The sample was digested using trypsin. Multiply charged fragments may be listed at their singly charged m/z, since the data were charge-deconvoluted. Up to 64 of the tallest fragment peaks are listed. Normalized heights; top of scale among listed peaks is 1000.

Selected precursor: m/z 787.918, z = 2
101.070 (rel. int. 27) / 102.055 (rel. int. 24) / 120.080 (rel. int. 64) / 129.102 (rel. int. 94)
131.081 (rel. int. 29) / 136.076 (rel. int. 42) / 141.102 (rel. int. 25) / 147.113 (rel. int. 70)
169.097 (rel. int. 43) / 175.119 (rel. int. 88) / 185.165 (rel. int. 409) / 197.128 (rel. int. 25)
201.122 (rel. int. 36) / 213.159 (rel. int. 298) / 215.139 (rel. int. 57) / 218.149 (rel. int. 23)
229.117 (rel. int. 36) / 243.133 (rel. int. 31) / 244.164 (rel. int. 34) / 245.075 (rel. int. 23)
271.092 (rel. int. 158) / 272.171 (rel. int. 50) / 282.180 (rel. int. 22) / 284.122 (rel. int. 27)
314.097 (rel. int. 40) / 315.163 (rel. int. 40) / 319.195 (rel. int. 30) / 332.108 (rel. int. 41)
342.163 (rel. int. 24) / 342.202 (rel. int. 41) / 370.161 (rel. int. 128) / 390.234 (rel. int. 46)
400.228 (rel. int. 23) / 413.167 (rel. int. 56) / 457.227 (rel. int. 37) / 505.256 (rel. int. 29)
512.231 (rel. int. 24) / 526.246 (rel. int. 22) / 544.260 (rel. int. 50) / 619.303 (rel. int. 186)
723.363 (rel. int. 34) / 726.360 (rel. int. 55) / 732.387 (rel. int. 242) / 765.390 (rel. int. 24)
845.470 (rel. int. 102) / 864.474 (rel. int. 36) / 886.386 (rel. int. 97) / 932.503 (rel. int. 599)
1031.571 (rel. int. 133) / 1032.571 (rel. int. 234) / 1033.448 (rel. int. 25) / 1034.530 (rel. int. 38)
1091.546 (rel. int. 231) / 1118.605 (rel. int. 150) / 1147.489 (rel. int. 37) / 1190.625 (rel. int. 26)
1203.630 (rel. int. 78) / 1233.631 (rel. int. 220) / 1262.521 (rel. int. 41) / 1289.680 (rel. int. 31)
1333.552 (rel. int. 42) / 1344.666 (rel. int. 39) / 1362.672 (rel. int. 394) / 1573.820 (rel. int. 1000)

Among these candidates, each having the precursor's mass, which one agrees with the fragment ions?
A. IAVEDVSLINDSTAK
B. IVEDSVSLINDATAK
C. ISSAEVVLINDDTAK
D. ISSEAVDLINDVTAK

B: IVEDSVSLINDATAK. How many b and y ions match? 3 for A, 17 for B, 4 for C and 4 for D.

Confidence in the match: 0.99
Assignments:
m/z 102.055: Imm-E
m/z 129.102: y1-H2O
m/z 147.113: y1
m/z 185.165: a2
m/z 201.122: y2-NH3
m/z 213.159: b2
m/z 218.149: y2
m/z 229.117: int(VE)
m/z 245.075: int(ED)
m/z 314.097: int(EDS-H2O)
m/z 319.195: y3
m/z 332.108: int(EDS)
m/z 342.202: b3
m/z 390.234: y4
m/z 457.227: b4
m/z 505.256: y5
m/z 526.246: b5-H2O
m/z 544.260: b5
m/z 619.303: y6
m/z 732.387: y7
m/z 845.470: y8
m/z 932.503: y9
m/z 1031.571: y10
m/z 1118.605: y11
m/z 1233.631: y12
m/z 1344.666: y13-H2O
m/z 1362.672: y13